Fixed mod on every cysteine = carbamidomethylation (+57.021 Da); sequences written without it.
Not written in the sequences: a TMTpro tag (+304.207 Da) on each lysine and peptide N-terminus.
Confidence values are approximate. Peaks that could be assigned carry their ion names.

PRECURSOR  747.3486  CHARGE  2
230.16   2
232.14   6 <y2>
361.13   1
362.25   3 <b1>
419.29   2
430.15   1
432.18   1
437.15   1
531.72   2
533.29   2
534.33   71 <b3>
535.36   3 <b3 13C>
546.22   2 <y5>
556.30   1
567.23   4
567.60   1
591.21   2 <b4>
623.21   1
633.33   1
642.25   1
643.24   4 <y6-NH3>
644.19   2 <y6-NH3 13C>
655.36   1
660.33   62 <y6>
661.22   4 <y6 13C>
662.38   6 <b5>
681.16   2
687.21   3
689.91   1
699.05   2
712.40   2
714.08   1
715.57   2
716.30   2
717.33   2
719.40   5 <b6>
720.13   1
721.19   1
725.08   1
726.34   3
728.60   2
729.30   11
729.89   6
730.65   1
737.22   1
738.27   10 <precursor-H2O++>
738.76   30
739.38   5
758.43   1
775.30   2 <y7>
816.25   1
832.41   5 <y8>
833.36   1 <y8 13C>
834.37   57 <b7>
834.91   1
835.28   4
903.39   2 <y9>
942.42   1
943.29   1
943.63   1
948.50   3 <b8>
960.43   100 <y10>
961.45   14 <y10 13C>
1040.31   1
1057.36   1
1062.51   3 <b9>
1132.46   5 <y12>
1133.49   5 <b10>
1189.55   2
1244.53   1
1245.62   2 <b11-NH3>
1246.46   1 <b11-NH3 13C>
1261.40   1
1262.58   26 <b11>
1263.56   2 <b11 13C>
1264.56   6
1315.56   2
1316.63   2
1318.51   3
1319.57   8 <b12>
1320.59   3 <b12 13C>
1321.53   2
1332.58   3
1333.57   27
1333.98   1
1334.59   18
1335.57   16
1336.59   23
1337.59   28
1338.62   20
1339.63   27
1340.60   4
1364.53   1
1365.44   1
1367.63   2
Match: GGDGAGDNNAEGR
Match confidence: 0.99
Modifications: only the fixed ones
Chemical formula: C51[13C]7H93N19[15N]2O25
Calculated monoisotopic mass: 1492.6827 Da
Intensity explained: 58%
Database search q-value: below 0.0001
From protein: Transcription termination factor Rho (rho, A0A291QGB5)
Observed mass: 1492.683 Da

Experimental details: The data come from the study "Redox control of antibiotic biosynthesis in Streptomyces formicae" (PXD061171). Sample species: Streptomyces formicae. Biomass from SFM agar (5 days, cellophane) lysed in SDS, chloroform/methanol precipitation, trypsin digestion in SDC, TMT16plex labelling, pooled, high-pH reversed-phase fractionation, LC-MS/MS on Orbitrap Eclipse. Experimental condition: material: whole-cell biomass; medium: SFM agar; time: 5 days growth. Proteolysis was carried out with trypsin. MS/MS on Orbitrap Eclipse, fragmentation by CID. MS2 resolution: low (0.5 m/z tolerance).